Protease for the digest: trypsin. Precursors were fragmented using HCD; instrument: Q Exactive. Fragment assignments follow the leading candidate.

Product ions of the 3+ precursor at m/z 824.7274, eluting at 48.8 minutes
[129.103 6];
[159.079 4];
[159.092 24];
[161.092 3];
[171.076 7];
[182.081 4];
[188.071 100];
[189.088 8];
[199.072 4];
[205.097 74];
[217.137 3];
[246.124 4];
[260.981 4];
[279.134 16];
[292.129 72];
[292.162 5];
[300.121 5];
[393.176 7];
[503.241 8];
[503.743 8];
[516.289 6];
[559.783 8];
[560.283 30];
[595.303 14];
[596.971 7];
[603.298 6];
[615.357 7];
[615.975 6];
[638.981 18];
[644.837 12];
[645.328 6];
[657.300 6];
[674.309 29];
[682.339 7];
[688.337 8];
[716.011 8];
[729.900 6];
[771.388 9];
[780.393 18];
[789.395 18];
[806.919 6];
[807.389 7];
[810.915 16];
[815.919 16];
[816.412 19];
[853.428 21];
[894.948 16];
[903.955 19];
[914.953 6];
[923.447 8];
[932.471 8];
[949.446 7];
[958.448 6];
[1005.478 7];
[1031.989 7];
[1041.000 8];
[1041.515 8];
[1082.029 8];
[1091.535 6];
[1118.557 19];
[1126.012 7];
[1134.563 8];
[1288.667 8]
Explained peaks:
159.092: W immonium
161.092: a2
171.076: b2-H2O
189.088: b2
205.097: y1
292.129: y2
393.176: y3
503.241: b9^2
503.743: b9^2 M+1
559.783: b10^2
595.303: b11^2
644.837: b12^2
674.309: b6
780.393: b15-H2O^2
789.395: b15^2
815.919: b16-H2O^2
816.412: b16-NH3^2
853.428: b17^2
894.948: b18-H2O^2
903.955: b18^2
932.471: b19^2
1005.478: b9
1031.989: b21-NH3^2
1082.029: b22-H2O^2
1118.557: b10
1288.667: b12
Proposed peptide: STNKENPPHIAVSTTAGTGSETSW 0.99
Mods: none | Chemical formula: C104H162N30O40 | Monoisotopic mass: 2471.1565 Da | Precursor error: +1.6 ppm | Share of listed intensity explained: 55% | Bond coverage: 13 of 23 | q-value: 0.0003 | Measured neutral mass: 2471.160 Da | Cleavage: one end was not made by the enzyme